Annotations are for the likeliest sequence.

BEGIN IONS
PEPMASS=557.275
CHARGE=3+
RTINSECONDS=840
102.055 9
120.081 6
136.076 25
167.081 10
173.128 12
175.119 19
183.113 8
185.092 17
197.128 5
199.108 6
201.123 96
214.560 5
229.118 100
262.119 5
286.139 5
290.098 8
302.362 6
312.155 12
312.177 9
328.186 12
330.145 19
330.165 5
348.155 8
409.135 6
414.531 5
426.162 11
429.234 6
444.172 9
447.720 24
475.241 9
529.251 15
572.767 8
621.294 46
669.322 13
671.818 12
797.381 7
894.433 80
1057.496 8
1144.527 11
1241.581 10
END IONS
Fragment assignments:
175.12	y1
312.18	y2
475.24	y3
669.32	y5
797.38	y6
894.43	y7
447.72	y7(2+)
1057.50	y8
529.25	y8(2+)
1144.53	y9
572.77	y9(2+)
1241.58	y10
621.29	y10(2+)
671.82	y11(2+)
229.12	b2
328.19	b3
429.23	b4
201.12	a2
167.08	internal PS-18
185.09	internal PS
199.11	internal TP
286.14	internal TPS
312.16	internal EVT-18
330.15	internal PSY-18
330.17	internal EVT
348.16	internal PSY
102.06	imm(E)
136.08	imm(Y)
Match: VEVTPSYPQGHYHR
How sure: 0.99
Mods: none | Chemical formula: C75H108N22O22 | Explained intensity: 87% | Backbone bonds with an ion: 11 of 13 | Measured neutral mass: 1668.803 Da | Order taken from the database: V1-E2, G10-H11

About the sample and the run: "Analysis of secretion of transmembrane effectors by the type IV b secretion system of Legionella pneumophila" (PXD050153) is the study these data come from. Organism(s): Legionella pneumophila. The peptides result from digestion with trypsin. Instrument: Q Exactive; fragmentation: HCD.